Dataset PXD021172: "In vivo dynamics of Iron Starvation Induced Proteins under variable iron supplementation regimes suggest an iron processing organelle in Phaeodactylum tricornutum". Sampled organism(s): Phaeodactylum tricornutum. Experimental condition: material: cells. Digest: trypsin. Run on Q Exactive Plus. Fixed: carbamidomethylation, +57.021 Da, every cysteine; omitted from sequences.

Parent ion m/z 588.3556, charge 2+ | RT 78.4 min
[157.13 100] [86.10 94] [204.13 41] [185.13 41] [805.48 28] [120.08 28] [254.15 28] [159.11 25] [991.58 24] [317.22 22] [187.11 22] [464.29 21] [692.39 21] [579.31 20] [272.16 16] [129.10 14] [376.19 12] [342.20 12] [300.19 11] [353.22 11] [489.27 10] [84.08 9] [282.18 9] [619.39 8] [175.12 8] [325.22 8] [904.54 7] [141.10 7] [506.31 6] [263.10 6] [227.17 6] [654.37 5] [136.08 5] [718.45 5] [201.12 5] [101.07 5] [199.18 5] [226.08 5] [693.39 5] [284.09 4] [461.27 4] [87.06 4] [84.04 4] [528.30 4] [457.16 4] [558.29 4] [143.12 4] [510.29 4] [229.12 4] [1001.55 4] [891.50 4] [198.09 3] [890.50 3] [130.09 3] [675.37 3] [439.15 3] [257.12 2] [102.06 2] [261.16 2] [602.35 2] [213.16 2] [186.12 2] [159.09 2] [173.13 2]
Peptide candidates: no confident match